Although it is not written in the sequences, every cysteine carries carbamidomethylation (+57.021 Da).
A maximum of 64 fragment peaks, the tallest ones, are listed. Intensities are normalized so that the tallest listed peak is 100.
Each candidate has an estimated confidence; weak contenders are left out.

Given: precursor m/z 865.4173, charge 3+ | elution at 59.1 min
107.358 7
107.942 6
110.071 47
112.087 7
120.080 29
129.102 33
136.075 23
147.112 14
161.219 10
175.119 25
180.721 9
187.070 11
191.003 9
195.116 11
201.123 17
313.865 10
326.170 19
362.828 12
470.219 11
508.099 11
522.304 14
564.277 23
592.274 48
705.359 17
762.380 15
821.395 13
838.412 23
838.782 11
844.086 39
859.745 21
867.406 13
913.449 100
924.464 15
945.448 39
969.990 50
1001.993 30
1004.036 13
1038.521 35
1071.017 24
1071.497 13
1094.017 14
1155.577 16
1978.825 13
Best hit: (-17.03)-QITEHLGEDRTIFM(+15.99)CIESLFR (good)
Mods: cyclisation to pyroglutamate on the N-terminus and oxidation on M14
Monoisotopic mass: 2593.2305 Da
Mass error: -0.2 ppm
Intensity explained: 60%
Bonds covered: 8 of 20
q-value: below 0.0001
Order taken from the database: Q1-T3, E4-H5, E8-F13, C15-E17, S18-F20
Annotated peaks:
* 110.071 = immonium H
* 112.087 = immonium R-NH3
* 120.080 = immonium F
* 175.119 = y1+
* 326.170 = b3+
* 522.304 = y4+
* 564.277 = a5+
* 592.274 = b5+
* 705.359 = b6+
* 762.380 = b7+
* 844.086 = precursor-CH4SO+++
* 859.745 = precursor-NH3+++
* 913.449 = y15-CH4SO++
* 924.464 = y7+
* 945.448 = y15++
* 969.990 = y16-CH4SO++
* 1001.993 = y16++
* 1071.497 = y8+

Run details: The sample comes from Prevotella intermedia ATCC 25611 = DSM 20706. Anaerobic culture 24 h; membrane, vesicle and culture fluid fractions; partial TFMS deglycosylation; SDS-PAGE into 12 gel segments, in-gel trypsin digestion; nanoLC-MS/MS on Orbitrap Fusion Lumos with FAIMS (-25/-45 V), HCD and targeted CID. Sample conditions: strain: ATCC 25611; medium: brain-heart infusion and tryptic soy broth with hemin, vitamin K and cysteine; time: 24 h growth. Cleavage enzyme: trypsin. Instrument = Orbitrap Fusion Lumos.